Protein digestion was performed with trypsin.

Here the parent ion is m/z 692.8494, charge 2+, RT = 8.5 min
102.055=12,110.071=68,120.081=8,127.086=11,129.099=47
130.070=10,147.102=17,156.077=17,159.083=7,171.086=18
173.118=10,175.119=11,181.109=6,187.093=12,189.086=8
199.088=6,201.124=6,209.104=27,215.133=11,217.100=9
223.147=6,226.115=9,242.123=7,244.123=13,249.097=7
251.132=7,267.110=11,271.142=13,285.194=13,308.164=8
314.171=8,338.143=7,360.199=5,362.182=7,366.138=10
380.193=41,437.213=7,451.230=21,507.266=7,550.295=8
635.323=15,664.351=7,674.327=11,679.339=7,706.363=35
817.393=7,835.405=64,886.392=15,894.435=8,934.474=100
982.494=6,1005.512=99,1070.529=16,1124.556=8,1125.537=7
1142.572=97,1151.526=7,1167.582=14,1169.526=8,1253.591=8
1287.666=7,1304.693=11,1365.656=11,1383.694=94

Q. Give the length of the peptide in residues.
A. Peptide length = 13 residues.

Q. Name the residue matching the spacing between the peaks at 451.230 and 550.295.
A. Subtraction gives 99.065, which matches the residue mass of valine (V) (99.068).

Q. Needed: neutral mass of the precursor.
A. A neutral mass of 1383.684 Da follows from (m/z − 1.00728) × 2.

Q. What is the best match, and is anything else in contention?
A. IEHAVEAQFGAGR, 99%

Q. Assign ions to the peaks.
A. 175.119 y1 | 360.199 y4 | 507.266 y5 | 635.323 y6 | 706.363 y7 | 835.405 y8 | 934.474 y9 | 1005.512 y10 | 1142.572 y11 | 380.193 b3 | 451.230 b4 | 550.295 b5 | 679.339 b6 | 817.393 y8-H2O | 1124.556 y11-H2O | 1125.537 y11-NH3 | 1253.591 y12-H2O | 362.182 b3-H2O | 181.109 int HA-CO | 209.104 int HA | 249.097 int EH-H2O | 267.110 int EH | 338.143 int EHA | 437.213 int EHAV | 102.055 immonium E | 110.071 immonium H | 120.081 immonium F